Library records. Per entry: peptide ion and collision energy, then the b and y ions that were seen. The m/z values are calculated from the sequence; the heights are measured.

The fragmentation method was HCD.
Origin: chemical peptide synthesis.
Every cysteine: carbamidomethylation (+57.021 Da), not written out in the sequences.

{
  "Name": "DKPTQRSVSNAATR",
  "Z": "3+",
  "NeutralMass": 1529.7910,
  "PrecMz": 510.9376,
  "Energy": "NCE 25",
  "peak_mz": [644.342, 244.129],
  "int": [100, 14],
  "ion": ["y12++", "b2"]
}

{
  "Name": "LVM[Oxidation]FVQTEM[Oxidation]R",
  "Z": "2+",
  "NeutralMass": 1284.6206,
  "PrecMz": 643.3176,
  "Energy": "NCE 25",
  "peak_mz": [537.241, 926.440, 680.303, 360.195, 779.372, 1073.475, 552.245, 213.160, 507.264, 586.776, 606.332, 451.197, 322.154, 734.391, 175.119, 835.438],
  "int": [100, 92, 81, 64, 56, 56, 33, 31, 26, 24, 21, 10, 9, 5, 4, 3],
  "ion": ["y8++", "y7", "y5", "b3", "y6", "y8", "y4", "b2", "b4", "y9++", "b5", "y3", "y2", "b6", "y1", "b7"]
}

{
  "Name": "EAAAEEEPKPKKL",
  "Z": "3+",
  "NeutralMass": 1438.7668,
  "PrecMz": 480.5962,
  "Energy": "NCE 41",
  "peak_mz": [201.087, 485.345, 710.492, 260.197, 272.124, 243.176, 584.832, 968.578, 355.750, 132.102, 549.314, 613.440, 839.535, 388.292, 1097.620, 1168.657],
  "int": [100, 96, 61, 59, 39, 14, 14, 13, 11, 10, 9, 9, 8, 7, 7, 6],
  "ion": ["b2", "y4", "y6", "y2", "b3", "y4++", "y10++", "y8", "y6++", "y1", "y9++", "y5", "y7", "y3", "y9", "y10"]
}

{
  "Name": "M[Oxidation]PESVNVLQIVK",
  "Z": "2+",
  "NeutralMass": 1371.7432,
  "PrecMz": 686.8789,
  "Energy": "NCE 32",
  "peak_mz": [813.519, 999.620, 245.095, 246.181, 147.113, 600.408, 374.138, 613.361, 1128.662, 359.265, 487.324, 912.588, 773.350, 699.476, 1225.715, 886.434, 1014.492, 461.170, 674.281, 560.238, 1127.577],
  "int": [100, 91, 62, 61, 58, 57, 49, 49, 44, 40, 40, 39, 35, 29, 26, 15, 15, 14, 13, 6, 5],
  "ion": ["y7", "y9", "b2", "y2", "y1", "y5", "b3", "y11++", "y10", "y3", "y4", "y8", "b7", "y6", "y11", "b8", "b9", "b4", "b6", "b5", "b10"]
}

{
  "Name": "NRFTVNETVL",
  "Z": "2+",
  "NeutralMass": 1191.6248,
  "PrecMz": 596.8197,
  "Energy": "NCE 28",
  "peak_mz": [962.469, 618.336, 861.421, 732.379, 231.170, 1061.537, 431.214, 481.738, 519.267, 132.102, 271.151, 366.693, 418.220, 531.272, 539.798, 332.218],
  "int": [100, 62, 57, 40, 28, 22, 21, 20, 15, 10, 9, 6, 6, 2, 2, 1],
  "ion": ["b8", "b5", "b7", "b6", "y2", "b9", "b7++", "b8++", "b4", "y1", "b2", "b6++", "b3", "b9++", "y9++", "y3"]
}

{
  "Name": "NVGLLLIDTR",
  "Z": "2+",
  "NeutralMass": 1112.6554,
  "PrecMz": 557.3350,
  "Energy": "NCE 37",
  "peak_mz": [276.167, 900.551, 214.119, 730.446, 271.140, 617.362, 504.278, 175.119, 843.530, 391.194, 384.224, 497.308],
  "int": [100, 81, 49, 32, 28, 26, 11, 9, 9, 7, 5, 1],
  "ion": ["y2", "y8", "b2", "y6", "b3", "y5", "y4", "y1", "y7", "y3", "b4", "b5"]
}

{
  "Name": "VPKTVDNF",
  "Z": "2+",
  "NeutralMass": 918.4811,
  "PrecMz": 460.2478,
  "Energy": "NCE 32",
  "peak_mz": [166.086, 820.420, 410.714, 640.366, 723.367, 754.409, 426.271, 197.128, 325.223, 280.129, 525.340, 595.272],
  "int": [100, 59, 25, 21, 19, 17, 15, 12, 11, 6, 6, 5],
  "ion": ["y1", "y7", "y7++", "b6", "y6", "b7", "b4", "b2", "b3", "y2", "b5", "y5"]
}